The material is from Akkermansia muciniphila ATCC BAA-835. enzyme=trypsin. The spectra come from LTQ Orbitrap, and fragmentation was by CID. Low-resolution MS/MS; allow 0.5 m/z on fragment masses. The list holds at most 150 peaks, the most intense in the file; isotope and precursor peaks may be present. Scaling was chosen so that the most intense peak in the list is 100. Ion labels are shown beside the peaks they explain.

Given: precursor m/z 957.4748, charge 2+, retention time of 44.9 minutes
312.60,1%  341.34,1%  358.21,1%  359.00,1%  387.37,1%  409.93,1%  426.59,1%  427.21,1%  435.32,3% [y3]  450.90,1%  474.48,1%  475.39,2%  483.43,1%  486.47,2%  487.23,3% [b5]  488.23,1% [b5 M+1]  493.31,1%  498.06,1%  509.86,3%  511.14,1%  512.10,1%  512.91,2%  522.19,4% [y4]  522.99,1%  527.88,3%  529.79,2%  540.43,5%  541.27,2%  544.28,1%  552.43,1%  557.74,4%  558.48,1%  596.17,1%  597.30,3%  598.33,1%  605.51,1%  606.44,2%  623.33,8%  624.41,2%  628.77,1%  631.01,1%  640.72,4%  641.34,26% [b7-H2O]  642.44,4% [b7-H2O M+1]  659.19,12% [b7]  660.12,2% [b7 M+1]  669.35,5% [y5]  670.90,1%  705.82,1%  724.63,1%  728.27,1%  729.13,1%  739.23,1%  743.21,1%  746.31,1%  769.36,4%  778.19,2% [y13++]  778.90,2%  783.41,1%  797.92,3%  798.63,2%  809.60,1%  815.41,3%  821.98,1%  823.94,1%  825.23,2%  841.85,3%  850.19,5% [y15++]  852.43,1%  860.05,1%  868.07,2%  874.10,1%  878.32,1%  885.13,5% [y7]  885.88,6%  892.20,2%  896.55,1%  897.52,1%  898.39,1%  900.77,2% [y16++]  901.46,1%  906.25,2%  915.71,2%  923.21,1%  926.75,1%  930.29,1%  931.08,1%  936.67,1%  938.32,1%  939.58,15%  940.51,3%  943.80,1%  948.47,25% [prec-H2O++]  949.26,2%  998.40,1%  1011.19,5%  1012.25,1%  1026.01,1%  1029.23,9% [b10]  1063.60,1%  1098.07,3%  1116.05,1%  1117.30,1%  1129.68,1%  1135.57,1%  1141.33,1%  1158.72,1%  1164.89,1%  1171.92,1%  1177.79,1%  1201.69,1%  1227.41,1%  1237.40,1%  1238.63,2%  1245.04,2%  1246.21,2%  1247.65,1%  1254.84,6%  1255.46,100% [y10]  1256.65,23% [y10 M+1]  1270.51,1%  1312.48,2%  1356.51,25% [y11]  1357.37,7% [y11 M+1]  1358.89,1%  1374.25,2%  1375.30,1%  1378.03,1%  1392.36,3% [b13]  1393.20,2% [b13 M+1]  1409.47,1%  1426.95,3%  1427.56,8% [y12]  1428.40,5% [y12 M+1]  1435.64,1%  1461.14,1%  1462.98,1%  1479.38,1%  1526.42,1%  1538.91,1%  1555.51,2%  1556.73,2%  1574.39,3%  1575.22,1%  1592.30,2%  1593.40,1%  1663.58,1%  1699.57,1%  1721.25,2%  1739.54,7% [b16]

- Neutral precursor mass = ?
  1912.935 Da, where the mass equals 2 times (m/z − 1.00728).

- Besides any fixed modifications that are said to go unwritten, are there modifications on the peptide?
  Yes. On the peptide: carbamidomethylation on C9.

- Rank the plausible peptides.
  1. ITGSQATPC(+57.02)ISEFSLFR (confidence 99%)